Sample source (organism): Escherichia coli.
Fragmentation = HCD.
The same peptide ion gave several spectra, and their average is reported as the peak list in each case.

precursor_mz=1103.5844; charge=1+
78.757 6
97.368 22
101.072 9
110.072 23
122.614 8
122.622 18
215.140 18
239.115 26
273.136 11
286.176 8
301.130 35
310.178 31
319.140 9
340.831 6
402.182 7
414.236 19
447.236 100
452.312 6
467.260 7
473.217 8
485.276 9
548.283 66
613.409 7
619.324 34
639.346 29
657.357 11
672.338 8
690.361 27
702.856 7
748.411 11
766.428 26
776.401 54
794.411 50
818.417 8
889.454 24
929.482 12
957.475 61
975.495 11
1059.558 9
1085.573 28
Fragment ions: y2 (310.178); y3 (447.236); y4 (548.283); y5 (619.324); y6 (690.361); y7 (818.417); y8 (889.454); b2 (215.140); b3 (286.176); b4 (414.236); b5 (485.276); b7 (657.357); b8 (794.411); b9 (957.475); y6-H2O (672.338); b5-H2O (467.260); b7-H2O (639.346); b8-H2O (776.401); a8 (766.428); a9 (929.482); prec-H2O (1085.573); int. TH (239.115); int. HY-CO (273.136); int. HY (301.130); int. THY (402.182); int. ATHY (473.217); imm Q (101.072); imm H (110.072)
Proposed peptide: TLAQAATHYK
Estimated confidence: near certain
PTMs: none
Monoisotopic mass: 1102.5771 Da
Share of listed intensity explained: 86%
Bond coverage: 8 of 9
Protein match: Methyl-accepting chemotaxis protein II (tar, P07017)
Location: 96-105